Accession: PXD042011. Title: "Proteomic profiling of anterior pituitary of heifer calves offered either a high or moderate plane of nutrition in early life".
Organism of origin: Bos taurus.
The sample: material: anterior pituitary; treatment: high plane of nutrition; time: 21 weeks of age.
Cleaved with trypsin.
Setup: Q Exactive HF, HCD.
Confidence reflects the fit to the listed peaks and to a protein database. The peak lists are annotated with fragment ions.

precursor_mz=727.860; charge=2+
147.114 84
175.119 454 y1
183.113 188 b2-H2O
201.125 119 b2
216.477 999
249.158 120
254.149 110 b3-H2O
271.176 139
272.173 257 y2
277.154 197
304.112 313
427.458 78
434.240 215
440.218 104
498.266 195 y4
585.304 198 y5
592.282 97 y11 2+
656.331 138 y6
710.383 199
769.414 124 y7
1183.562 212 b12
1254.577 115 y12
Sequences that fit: {"ISAPDSDLASPEPR": "firm"}
Molecular formula: C61H99N17O24 | Share of listed intensity explained: 47% | Backbone bonds with an ion: 8 of 13 | Species: Bos taurus | Order taken from the database: I1-S2, P4-D7, P11-E12